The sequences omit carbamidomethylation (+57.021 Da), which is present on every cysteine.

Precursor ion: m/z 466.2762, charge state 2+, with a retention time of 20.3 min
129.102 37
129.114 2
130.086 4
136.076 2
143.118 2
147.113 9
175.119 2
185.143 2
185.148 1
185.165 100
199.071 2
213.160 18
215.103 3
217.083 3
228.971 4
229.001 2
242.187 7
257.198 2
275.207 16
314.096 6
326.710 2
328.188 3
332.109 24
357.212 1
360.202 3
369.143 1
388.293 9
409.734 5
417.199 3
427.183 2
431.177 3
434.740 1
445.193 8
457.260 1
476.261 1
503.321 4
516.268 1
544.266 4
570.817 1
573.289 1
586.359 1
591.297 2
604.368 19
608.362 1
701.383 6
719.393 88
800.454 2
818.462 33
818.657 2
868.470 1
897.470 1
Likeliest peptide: LVDTDLKK
Certainty: very strong, 99%
Next best: none
Modified residues: none
Elemental formula: C41H74N10O14
Calculated mass: 930.5386 Da
Cleavages seen: 7 of 7
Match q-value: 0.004
Neutral mass: 930.538 Da
Order taken from the database: none
Peak labels: 185.165 a2; 719.393 y6; 129.102 y1-H2O; 818.462 y7; 332.109 int. DTD; 604.368 y5; 213.160 b2; 275.207 y2; 147.113 y1; 388.293 y3; 445.193 int. DTDL; 242.187 int. LK; 314.096 int. DTD-H2O; 701.383 y6-H2O; 409.734 y7++; 503.321 y4; 544.266 b5; 130.086 y1-NH3; 431.177 int. VDTD; 217.083 int. DT; 215.103 int. VD; 328.188 b3; 360.202 y6++; 257.198 y2-H2O; 800.454 y7-H2O; 199.071 int. DT-H2O; 357.212 int. DLK; 516.268 a5; 586.359 y5-H2O

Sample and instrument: Sample details: organism: Metallosphaera javensis; material: whole cells; treatment: none (host monoculture). The peptides result from digestion with trypsin. The instrument was Orbitrap Exploris 480, and the fragmentation method was HCD.